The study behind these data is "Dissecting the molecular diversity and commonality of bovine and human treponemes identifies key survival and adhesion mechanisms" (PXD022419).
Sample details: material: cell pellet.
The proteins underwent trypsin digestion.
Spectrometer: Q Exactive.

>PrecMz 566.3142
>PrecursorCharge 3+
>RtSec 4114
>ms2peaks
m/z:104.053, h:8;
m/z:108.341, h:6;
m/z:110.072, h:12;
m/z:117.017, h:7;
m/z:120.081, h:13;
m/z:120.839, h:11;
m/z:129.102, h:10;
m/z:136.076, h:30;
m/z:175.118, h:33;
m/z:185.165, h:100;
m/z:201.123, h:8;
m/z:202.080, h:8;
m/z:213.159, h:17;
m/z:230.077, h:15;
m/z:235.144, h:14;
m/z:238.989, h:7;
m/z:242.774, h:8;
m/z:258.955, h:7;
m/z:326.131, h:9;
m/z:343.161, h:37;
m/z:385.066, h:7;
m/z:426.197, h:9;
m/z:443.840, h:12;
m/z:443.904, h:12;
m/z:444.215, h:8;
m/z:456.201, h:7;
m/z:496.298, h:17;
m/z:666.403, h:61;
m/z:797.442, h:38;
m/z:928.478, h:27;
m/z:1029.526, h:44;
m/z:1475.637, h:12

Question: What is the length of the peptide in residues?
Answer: Peptide length = 15 residues.

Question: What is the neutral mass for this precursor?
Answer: 1695.921 Da; that is (m/z − 1.00728) times 3.

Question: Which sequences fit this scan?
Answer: LVINDLTMMGLHALR
Reliability: 0.99

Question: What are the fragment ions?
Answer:
- M immonium, 104.053
- H immonium, 110.072
- y1+, 175.118
- a2+, 185.165
- int ND-CO, 202.080
- b2+, 213.159
- int ND, 230.077
- int IND, 343.161
- y4+, 496.298
- y6+, 666.403
- y7+, 797.442
- y8+, 928.478
- y9+, 1029.526

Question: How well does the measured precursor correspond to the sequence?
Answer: Theory gives m/z 566.3127; the error is then +2.6 ppm.

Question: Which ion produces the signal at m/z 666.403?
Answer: It is y6+ at m/z 666.403: the last 6 residues (GLHALR), charge 1+.

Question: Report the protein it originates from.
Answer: Transcription termination factor Rho (rho, A0A0B7H1W5, Treponema phagedenis), residues 107 to 121.

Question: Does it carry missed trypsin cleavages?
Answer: It has none.